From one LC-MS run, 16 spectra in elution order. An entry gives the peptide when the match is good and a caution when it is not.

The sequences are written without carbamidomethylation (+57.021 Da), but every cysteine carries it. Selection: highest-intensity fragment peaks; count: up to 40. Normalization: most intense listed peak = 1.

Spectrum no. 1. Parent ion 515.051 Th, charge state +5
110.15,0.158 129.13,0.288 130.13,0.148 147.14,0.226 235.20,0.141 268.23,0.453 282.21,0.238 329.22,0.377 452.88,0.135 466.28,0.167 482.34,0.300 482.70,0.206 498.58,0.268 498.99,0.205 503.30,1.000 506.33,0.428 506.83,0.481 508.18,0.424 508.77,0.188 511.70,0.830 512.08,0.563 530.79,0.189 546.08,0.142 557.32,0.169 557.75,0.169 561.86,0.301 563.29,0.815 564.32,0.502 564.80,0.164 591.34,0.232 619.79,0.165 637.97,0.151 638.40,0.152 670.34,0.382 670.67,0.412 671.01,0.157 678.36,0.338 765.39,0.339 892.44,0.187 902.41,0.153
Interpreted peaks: 147.14 y(1) +K, 591.34 y(6), 678.36 y(7) +S, 765.39 y(8) +S, 902.41 y(9) +H, 638.40 y(18)(3+), 670.67 y(19)(3+) +P, 329.22 b(2) +[Carbamyl]-RE, 563.29 b(4) +PH, 282.21 b(4)(2+), 466.28 b(8)(2+), 530.79 b(9)(2+) +E, 482.34 b(12)(3+) +KQQ, 557.32 b(14)(3+) +PQ, 129.13 y(1)-18, 619.79 y(12)-17(2+) or y(12)-18(2+), 511.70 parent-18(5+), 110.15 Imm-H
Leading candidate: [Carbamyl]-REPHPAEAEKQQPQHSSSSNGVK
Match confidence: 0.85
Competing matches: anything else (0.15)
Organism: Homo sapiens

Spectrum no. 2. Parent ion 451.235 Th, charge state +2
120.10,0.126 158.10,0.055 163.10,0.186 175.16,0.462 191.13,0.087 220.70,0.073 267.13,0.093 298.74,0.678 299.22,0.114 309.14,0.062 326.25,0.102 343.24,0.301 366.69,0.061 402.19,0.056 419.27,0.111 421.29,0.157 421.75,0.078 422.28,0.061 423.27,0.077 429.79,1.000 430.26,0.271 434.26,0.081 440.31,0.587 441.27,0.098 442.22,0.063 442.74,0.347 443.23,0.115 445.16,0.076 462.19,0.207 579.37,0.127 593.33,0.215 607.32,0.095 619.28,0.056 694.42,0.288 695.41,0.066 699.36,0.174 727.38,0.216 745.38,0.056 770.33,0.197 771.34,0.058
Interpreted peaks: 175.16 y(1) +R, 343.24 y(3) +PA, 440.31 y(4) +P, 220.70 y(4)(2+), 298.74 y(5)(2+) +R, 191.13 b(1) +[Carbamyl]-F, 462.19 b(3) +DR, 727.38 b(6) +PPA, 158.10 y(1)-17, 326.25 y(3)-17, 423.27 y(4)-17, 579.37 y(5)-17, 694.42 y(6)-17, 445.16 b(3)-17, 163.10 a(1), 434.26 a(3), 699.36 a(6), 120.10 Imm-F, 441.27 y(4)+i, 695.41 y(6)-17+i
Leading candidate: [Carbamyl]-FDRPPAR
Match confidence: 0.90
Organism: Homo sapiens

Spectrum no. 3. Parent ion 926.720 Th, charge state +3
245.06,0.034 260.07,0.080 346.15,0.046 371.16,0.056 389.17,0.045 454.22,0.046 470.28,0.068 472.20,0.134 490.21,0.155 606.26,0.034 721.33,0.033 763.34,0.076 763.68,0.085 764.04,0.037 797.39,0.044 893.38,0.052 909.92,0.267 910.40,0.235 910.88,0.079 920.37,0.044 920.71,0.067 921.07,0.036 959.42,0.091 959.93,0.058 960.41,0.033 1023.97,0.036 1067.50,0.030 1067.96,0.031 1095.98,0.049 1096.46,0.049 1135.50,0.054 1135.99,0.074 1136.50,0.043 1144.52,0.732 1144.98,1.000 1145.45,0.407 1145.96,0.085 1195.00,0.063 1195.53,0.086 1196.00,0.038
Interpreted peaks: 606.26 y(5), 721.33 y(6) +D, 893.38 y(8) +GD, 909.92 y(17)(2+), 1023.97 y(19)(2+) +EV, 1067.50 y(20)(2+) +S, 1095.98 y(21)(2+) +G, 1144.98 y(22)(2+) +P, 763.68 y(22)(3+), 1195.00 y(23)(2+) +T, 260.07 b(3) +SGD, 389.17 b(4) +E, 490.21 b(5) +T, 346.15 y(3)-17, 371.16 b(4)-18, 472.20 b(5)-18, 959.42 b(10) or y(18)(2+), 920.71 parent-18(3+)
Leading candidate: SGDETPGSEVPGDKAAEEQGDDQDSEK via the M+1 peak
Match confidence: 0.75
Competing matches: SGDETPGSEVPGDKAAEEQ[Deamidated]GDDQDSEK (0.10); anything else (0.15)
Organism: Homo sapiens

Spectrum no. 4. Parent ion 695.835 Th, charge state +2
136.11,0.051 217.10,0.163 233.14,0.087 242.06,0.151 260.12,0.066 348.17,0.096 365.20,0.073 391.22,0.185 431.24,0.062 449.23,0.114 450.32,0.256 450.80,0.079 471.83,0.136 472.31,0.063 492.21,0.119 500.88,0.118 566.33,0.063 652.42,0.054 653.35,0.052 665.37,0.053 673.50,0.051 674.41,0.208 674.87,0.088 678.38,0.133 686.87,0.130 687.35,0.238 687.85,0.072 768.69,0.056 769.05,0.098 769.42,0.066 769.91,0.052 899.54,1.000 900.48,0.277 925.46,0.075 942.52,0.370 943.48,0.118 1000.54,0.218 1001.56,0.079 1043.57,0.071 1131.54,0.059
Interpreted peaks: no ion series assigned
Leading candidate: none found

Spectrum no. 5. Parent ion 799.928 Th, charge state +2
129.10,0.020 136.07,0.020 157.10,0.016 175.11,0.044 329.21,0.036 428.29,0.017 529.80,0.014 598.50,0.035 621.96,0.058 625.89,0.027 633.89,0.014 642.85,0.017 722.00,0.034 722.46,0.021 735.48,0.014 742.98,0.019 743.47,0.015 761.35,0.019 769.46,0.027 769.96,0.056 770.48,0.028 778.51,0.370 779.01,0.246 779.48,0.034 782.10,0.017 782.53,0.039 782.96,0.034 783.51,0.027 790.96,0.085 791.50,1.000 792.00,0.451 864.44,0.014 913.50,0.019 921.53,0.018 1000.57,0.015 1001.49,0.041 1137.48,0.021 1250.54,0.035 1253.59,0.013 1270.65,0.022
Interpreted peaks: 175.11 y(1) +R, 598.50 y(5), 621.96 y(11)(2+), 735.48 b(7), 1001.49 b(9) +HE, 1270.65 b(11) +LR, 157.10 y(1)-18, 790.96 parent-18(2+)
Leading candidate: [Carbamyl]-AIEALHGHELRPGR
Match confidence: 0.70
Competing matches: anything else (0.30)

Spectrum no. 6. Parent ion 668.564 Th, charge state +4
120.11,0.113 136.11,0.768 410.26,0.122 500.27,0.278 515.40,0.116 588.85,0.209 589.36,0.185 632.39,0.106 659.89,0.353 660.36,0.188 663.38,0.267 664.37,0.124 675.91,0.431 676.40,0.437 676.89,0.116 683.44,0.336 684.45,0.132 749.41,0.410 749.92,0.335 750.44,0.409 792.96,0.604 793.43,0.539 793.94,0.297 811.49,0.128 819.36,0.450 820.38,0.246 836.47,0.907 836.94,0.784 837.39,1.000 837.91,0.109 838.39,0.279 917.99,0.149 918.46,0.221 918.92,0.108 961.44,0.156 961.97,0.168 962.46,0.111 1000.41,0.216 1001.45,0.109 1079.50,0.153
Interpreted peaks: 515.40 y(5), 683.44 y(7) +PA, 811.49 y(8) +K, 588.85 y(11)(2+) +PHM, 632.39 y(12)(2+) +S, 675.91 y(13)(2+) +S, 749.41 y(14)(2+) +F, 792.96 y(15)(2+) +S, 836.47 y(16)(2+) +S, 917.99 y(17)(2+) +Y, 961.44 y(18)(2+) +S, 500.27 b(4), 663.38 b(5) +Y, 837.39 b(7) +SS, 1000.41 b(8) +Y, 819.36 b(7)-18, 120.11 Imm-F, 136.11 Imm-Y, 664.37 b(5)+i, 684.45 y(7)+i, 1001.45 b(8)+i
Leading candidate: [Carbamyl]-GRENYSSYSSFSSPHMKPAPVGSR
Match confidence: 0.75
Competing matches: anything else (0.25)

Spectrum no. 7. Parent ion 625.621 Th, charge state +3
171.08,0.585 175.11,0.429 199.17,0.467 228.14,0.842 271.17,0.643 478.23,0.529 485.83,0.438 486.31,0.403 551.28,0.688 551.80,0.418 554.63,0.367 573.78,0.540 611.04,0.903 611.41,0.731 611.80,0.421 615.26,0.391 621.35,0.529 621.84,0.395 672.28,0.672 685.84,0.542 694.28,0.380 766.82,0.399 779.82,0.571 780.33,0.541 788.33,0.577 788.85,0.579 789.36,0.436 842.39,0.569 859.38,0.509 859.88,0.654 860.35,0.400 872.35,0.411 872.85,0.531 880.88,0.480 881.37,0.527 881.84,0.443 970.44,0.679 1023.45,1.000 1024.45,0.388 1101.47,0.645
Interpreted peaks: 175.11 y(1) +R, 478.23 y(4) +GMD, 615.26 y(5) +H, 672.28 y(6) +G, 842.39 y(8) +GL, 970.44 y(10) +GA, 485.83 y(10)(2+), 1101.47 y(11) +M, 551.28 y(11)(2+), 694.28 y(13)(2+) +ER, 788.33 y(15)(2+) +GM, 880.88 y(18)(2+) +GGA, 171.08 b(2) +LG, 228.14 b(3) +G
Leading candidate: LGGAGMERMGAGLGHGMDR via the M+2 peak
Match confidence: 0.90
Organism: Homo sapiens

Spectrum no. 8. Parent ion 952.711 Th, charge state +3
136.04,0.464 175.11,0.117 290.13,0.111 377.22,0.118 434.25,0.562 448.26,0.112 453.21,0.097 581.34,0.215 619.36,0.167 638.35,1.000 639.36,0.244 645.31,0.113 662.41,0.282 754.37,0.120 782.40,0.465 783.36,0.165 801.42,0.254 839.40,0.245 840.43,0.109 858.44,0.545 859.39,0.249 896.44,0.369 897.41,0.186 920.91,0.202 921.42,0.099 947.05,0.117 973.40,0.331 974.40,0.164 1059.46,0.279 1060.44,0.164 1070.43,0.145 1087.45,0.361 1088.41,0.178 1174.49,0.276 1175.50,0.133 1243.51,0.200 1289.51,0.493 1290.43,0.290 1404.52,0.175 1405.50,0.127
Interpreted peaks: 175.11 y(1) +R, 290.13 y(2) +D, 377.22 y(3) +S, 434.25 y(4) +G, 581.34 y(5) +F, 638.35 y(6) +G, 801.42 y(7) +Y, 858.44 y(8) +G, 973.40 y(9) +D, 1087.45 y(10) +N, 1404.52 y(13) +N[Ammonia-loss]GY, 448.26 b(4), 619.36 b(7) +GGG, 782.40 b(8) +Y, 839.40 b(9) +G, 896.44 b(10) +G, 1059.46 b(11) +Y, 1174.49 b(12) +D, 1289.51 b(13) +D, 645.31 b(13)(2+), 1070.43 y(10)-17, 754.37 a(8), 947.05 parent-18(3+), 136.04 Imm-Y, 639.36 y(6)+i, 859.39 y(8)+i, 897.41 b(10)+i, 974.40 y(9)+i, 1060.44 b(11)+i, 1088.41 y(10)+i, 1175.50 b(12)+i, 1290.43 b(13)+i, 1405.50 y(13)+i
Leading candidate: RGAYGGGYGGYDDYN[Ammonia-loss]GYNDGYGFGSDR
Match confidence: 0.50
Competing matches: RGAYGGGYGGYDDYNGYN[Ammonia-loss]DGYGFGSDR (0.20); anything else (0.30)

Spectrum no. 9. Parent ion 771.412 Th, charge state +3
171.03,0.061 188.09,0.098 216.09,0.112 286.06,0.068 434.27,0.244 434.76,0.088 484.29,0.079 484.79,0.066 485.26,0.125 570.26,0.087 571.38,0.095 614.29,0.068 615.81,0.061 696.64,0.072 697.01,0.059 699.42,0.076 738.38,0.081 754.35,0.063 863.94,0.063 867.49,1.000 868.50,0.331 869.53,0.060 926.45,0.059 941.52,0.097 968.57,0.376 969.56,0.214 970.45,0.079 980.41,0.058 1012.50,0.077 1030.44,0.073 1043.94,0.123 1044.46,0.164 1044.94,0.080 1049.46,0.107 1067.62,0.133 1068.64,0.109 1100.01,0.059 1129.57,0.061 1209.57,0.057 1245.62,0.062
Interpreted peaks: 484.29 y(4), 571.38 y(5) +S, 699.42 y(6) +Q, 867.49 y(8) +PA, 434.27 y(8)(2+), 968.57 y(9) +T, 484.79 y(9)(2+), 1067.62 y(10) +V, 216.09 b(2) +NT, 570.26 b(6), 1245.62 b(13), 754.35 b(8)-18, 941.52 b(10)-17, 614.29 b(13)-18(2+), 188.09 a(2), 1049.46 y(21)(2+) or y(10)-18, 868.50 y(8)+i, 969.56 y(9)+i, 1068.64 y(10)+i
Leading candidate: NTPLSGTTVSESAVTPAQSPVLR
Match confidence: 0.90
Organism: Homo sapiens | Termini: one end was not made by the enzyme

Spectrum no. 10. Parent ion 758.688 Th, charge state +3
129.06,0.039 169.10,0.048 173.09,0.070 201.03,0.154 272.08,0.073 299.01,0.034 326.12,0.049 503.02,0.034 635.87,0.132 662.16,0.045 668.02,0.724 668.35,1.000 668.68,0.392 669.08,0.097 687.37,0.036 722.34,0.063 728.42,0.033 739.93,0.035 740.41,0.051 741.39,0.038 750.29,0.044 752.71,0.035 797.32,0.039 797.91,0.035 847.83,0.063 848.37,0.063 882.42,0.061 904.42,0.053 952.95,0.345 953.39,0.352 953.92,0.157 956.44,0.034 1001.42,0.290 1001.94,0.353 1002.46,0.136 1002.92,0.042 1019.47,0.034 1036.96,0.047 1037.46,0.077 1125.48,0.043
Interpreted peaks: 722.34 y(6), 882.42 y(7) +C, 1019.47 y(8) +H, 739.93 y(12)(2+), 797.32 y(13)(2+) +D, 847.83 y(14)(2+) +T, 904.42 y(15)(2+) +L, 953.39 y(16)(2+) +P, 635.87 y(16)(3+), 1001.94 y(17)(2+) +P, 668.35 y(17)(3+), 1036.96 y(18)(2+) +A, 201.03 b(2) +AE, 272.08 b(3) +A, 687.37 b(13)-18(2+), 173.09 a(2)
Leading candidate: AEAPPLTDVLCSHCGQSFQR via the M+1 peak
Match confidence: 0.99
Organism: Homo sapiens

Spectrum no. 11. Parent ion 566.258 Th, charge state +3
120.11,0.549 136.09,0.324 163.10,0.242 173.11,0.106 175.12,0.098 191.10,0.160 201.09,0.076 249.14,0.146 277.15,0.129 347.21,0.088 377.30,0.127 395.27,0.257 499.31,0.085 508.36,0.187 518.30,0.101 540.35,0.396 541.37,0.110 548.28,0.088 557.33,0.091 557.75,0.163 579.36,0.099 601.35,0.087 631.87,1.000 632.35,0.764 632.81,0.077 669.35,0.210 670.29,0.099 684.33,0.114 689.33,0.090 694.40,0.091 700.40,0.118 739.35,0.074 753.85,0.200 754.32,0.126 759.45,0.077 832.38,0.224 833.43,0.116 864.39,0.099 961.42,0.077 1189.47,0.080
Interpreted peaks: 175.12 y(1) +R, 395.27 y(3) +YG, 508.36 y(4) +I, 579.36 y(5) +A, 694.40 y(6) +D, 631.87 y(11)(2+), 689.33 y(12)(2+) +D, 753.85 y(13)(2+) +E, 191.10 b(1) +[Carbamyl]-F, 1189.47 b(10), 377.30 y(3)-18, 163.10 a(1), 120.11 Imm-F, 136.09 Imm-Y
Leading candidate: [Carbamyl]-FEDPRDAEDAIYGR
Match confidence: 0.90
Organism: Homo sapiens

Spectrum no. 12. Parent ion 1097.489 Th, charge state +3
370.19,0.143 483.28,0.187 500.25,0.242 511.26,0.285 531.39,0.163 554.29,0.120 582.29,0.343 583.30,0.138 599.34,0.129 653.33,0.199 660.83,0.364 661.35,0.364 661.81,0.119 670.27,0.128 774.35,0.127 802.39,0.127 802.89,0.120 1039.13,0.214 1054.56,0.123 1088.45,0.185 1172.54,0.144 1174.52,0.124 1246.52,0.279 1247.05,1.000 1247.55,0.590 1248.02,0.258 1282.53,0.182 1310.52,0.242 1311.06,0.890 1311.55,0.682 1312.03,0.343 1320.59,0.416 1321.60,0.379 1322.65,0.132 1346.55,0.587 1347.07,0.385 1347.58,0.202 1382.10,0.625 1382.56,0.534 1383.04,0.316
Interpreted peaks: 531.39 y(5), 661.35 y(12)(2+), 774.35 y(14)(2+) +PE, 802.89 y(15)(2+) +G, 1247.05 y(23)(2+), 1282.53 y(24)(2+) +A, 1311.06 y(25)(2+) +G, 1346.55 y(26)(2+) +A, 1382.10 y(27)(2+) +A, 599.34 b(7), 670.27 b(8) +A, 1088.45 y(20)-18(2+), 511.26 b(6)-17, 582.29 b(7)-17, 653.33 b(8)-17, 500.25 a(6), 583.30 b(7)-17+i
Leading candidate: ANDGGLAAGAPAMHMASYGPEPCTDN[Deamidated]SDSLIAK
Match confidence: 0.70
Competing matches: anything else (0.30)

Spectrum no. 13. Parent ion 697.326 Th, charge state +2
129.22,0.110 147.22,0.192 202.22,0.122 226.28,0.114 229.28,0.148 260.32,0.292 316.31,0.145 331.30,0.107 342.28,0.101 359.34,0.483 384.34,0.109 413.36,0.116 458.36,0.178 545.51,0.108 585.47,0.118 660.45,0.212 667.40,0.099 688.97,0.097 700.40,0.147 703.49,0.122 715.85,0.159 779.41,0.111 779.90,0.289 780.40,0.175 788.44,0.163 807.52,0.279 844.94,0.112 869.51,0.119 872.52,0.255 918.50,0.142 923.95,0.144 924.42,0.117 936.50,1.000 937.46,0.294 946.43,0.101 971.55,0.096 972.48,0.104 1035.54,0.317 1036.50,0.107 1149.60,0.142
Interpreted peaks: 147.22 y(1) +K, 260.32 y(2) +L, 545.51 y(4) +WV, 660.45 y(5) +D, 807.52 y(6) +M[Oxidation], 936.50 y(7) +E, 1035.54 y(8) +V, 1149.60 y(9) +N, 458.36 b(4), 129.22 y(1)-18, 918.50 y(7)-18, 331.30 a(3), 342.28 b(3)-17 or y(3)-17, 359.34 y(3) or b(3), 937.46 y(7)+i, 1036.50 y(8)+i
Leading candidate: [Carbamyl]-SNNVEM[Oxidation]DWVLK
Match confidence: 0.80
Competing matches: anything else (0.20)

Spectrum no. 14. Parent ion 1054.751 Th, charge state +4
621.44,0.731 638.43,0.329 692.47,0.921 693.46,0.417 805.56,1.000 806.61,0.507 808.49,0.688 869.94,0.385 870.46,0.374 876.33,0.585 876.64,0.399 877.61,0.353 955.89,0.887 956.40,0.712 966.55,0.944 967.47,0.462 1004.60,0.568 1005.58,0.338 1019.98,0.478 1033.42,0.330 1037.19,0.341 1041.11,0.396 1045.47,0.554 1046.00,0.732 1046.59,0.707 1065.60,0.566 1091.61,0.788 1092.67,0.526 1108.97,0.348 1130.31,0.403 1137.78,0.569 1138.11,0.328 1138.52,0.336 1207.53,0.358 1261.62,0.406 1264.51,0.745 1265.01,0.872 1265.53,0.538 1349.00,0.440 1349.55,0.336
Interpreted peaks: 621.44 y(5), 692.47 y(6) +A, 805.56 y(7) +I, 876.64 y(8) +A, 1004.60 y(9) +Q, 1091.61 y(10) +S, 1264.51 b(22)(2+), 693.46 y(6)+i, 806.61 y(7)+i, 1005.58 y(9)+i, 1092.67 y(10)+i
Leading candidate: KKAPEPEEEIEEVEESEDEGEDPALDSLSQAIAFQQAK via the M+1 peak
Match confidence: 0.60
Competing matches: anything else (0.40)

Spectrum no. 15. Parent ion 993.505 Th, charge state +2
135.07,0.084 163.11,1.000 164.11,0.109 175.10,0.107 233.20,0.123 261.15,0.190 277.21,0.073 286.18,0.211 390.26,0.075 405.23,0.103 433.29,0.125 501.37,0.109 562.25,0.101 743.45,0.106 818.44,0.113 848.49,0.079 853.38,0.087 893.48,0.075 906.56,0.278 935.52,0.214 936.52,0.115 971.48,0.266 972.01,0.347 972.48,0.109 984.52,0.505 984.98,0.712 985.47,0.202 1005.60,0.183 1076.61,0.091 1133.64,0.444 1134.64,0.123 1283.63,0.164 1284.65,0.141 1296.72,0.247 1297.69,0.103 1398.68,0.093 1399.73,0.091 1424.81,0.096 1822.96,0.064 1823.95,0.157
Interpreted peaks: 175.10 y(1) +R, 501.37 y(4) +NVL, 743.45 y(6) +EI, 906.56 y(7) +Y, 1005.60 y(8) +V, 1076.61 y(9) +A, 1133.64 y(10) +G, 1296.72 y(11) +Y, 1424.81 y(12) +Q, 286.18 b(2) +[Carbamyl]-EL, 433.29 b(3) +F, 562.25 b(4) +E, 853.38 b(6) +QY, 893.48 b(7)-17, 405.23 a(3), 984.98 parent-18(2+), 1134.64 y(10)+i, 1297.69 y(11)+i
Leading candidate: [Carbamyl]-ELFEQYGAVYEINVLR
Match confidence: 0.85
Competing matches: anything else (0.15)
Organism: Homo sapiens

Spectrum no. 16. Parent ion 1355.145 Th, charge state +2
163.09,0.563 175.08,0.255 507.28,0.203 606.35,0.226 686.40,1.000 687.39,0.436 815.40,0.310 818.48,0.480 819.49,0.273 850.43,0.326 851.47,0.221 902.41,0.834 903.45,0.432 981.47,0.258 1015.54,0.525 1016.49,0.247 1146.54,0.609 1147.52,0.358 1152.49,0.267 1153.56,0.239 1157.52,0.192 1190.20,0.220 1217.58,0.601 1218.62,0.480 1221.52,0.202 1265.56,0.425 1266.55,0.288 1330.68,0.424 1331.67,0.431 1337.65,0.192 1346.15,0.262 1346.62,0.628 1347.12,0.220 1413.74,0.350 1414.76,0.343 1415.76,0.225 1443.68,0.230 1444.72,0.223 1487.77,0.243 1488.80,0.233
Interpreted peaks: 175.08 y(1) +R, 686.40 y(5), 815.40 y(6) +E, 902.41 y(7) +S, 1015.54 y(8) +I, 1146.54 y(9) +M, 1217.58 y(10) +A, 1330.68 y(11) +L, 1443.68 y(12) +I, 507.28 b(5), 606.35 b(6) +V, 850.43 b(8) +ED, 981.47 b(9) +M, 1152.49 b(11) +GN, 1265.56 b(12) +I, 1346.62 parent-17(2+), 687.39 y(5)+i, 851.47 b(8)+i, 903.45 y(7)+i, 1016.49 y(8)+i, 1147.52 y(9)+i, 1153.56 b(11)+i, 1218.62 y(10)+i, 1266.55 b(12)+i, 1331.67 y(11)+i, 1444.72 y(12)+i
Leading candidate: YGASQVEDMGNIILAMISEPYNHR via the M+1 peak
Match confidence: 0.98
Organism: Homo sapiens

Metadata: This one is from Homo sapiens. Proteins were digested with trypsin. Mass spectrometer: Orbitrap Fusion Lumos. Fragmentation method: HCD. The fragment scans are low resolution (about ±0.5 m/z).